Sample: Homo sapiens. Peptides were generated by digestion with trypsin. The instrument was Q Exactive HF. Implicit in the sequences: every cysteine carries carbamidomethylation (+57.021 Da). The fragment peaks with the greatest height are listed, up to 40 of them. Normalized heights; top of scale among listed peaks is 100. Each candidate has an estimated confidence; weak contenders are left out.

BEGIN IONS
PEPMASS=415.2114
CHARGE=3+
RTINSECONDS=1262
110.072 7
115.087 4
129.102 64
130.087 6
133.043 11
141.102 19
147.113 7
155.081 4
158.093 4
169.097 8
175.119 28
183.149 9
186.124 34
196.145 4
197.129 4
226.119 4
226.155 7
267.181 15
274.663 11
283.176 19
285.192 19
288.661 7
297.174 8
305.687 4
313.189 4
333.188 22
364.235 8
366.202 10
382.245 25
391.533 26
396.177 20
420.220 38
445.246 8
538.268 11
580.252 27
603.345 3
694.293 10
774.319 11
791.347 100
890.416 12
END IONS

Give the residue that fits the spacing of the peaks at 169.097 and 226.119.
The match is glycine (G): gap 57.022, residue mass 57.021.

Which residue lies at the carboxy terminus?
Arginine, written R.

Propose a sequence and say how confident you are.
APGKVPNCSGTR
Confidence: secure

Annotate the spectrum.
175.12 -> y1, 333.19 -> y3, 420.22 -> y4, 580.25 -> y5, 694.29 -> y6, 791.35 -> y7, 396.18 -> y7²⁺, 890.42 -> y8, 538.27 -> y10²⁺, 391.53 -> y11³⁺, 169.10 -> b2, 226.12 -> b3, 158.09 -> y1-NH3, 774.32 -> y7-NH3, 141.10 -> a2, 155.08 -> int. PG, 186.12 -> int. GK, 197.13 -> int. VP, 283.18 -> int. PGK, 285.19 -> int. GKV, 382.25 -> int. PGKV, 133.04 -> C(cam) immonium